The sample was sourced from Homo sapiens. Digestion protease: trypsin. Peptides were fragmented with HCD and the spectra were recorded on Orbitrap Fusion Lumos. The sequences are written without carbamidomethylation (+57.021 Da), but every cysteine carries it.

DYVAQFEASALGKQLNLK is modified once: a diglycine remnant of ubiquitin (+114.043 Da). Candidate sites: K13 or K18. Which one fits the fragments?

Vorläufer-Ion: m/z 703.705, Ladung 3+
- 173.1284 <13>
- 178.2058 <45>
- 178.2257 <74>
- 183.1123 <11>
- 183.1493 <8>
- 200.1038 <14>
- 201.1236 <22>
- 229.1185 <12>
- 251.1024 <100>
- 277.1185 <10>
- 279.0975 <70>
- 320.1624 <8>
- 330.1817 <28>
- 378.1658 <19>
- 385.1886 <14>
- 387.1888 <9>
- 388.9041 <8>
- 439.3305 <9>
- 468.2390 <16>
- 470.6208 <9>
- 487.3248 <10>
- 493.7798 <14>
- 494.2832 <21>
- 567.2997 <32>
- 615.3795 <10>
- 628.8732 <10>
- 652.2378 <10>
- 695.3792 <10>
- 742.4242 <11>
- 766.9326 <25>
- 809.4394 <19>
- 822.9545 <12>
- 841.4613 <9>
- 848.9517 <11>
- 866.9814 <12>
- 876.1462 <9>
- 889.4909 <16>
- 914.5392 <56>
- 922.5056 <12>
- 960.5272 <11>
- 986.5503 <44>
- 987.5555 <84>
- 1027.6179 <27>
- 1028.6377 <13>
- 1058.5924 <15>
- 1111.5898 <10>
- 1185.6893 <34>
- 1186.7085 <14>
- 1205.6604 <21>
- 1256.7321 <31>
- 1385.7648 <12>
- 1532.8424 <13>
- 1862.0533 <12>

The ions y4 at 487.3248 and y5 at 615.3795 fit K13 and not K18. The modification is assigned to K13: DYVAQFEASALGK(+114.04)QLNLK.

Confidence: high
Labelled peaks: y4 at 487.3248 | y5 at 615.3795 | y7 at 914.5392 | y8 at 1027.6179 | y10 at 1185.6893 | y11 at 1256.7321 | y11++ at 628.8732 | y12 at 1385.7648 | y13 at 1532.8424 | y13++ at 766.9326 | b2 at 279.0975 | b3 at 378.1658 | a2 at 251.1024